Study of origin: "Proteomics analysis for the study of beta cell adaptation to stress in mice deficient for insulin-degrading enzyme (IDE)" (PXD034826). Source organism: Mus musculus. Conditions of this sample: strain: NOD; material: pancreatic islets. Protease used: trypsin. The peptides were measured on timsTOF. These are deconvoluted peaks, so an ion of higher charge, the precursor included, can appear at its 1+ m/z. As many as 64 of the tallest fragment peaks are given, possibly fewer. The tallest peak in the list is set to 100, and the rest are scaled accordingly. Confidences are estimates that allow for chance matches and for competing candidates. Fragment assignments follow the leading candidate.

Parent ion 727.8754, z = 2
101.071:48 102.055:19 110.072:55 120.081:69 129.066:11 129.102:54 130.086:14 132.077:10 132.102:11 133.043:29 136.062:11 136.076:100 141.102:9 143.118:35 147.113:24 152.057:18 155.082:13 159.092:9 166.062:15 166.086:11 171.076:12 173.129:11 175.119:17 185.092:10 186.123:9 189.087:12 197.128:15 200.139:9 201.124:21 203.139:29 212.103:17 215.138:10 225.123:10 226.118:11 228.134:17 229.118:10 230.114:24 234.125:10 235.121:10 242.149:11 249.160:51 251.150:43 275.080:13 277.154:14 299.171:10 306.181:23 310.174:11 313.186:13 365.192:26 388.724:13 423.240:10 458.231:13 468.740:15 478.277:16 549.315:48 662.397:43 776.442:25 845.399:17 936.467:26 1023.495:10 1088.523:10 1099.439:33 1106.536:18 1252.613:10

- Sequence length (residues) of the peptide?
  Residues: 13.

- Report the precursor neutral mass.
  A neutral mass of 1453.736 Da follows from (m/z − 1.00728) × 2.

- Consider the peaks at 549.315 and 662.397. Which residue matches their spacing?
  They sit 113.082 apart, and that matches leucine or isoleucine (L/I) (residue mass 113.084).

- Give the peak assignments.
  y2 +LA (203.139); b2 +IH (251.150); b3 +N (365.192); b4 +L (478.277); b5 +A (549.315); b6 +L (662.397); b7 +N (776.442); b7^2+ (388.724); b8 +C(cam) (936.467); b8^2+ (468.740); b9 +S (1023.495); b11 +TQ (1252.613); y3-H2O (313.186); b10-H2O (1106.536); int NLA (299.171); imm(Q) (101.071); imm(H) (110.072); imm(C(cam)) (133.043)

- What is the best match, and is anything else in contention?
  IHNLALNC(cam)STQLA
Match confidence: 0.99

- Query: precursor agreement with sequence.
  The m/z should be 727.8747 in theory, so the error is +1.0 ppm.

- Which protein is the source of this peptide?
  SEC24 homolog D, COPII coat complex component (Sec24d, Q6NXL1), residues 762 to 774.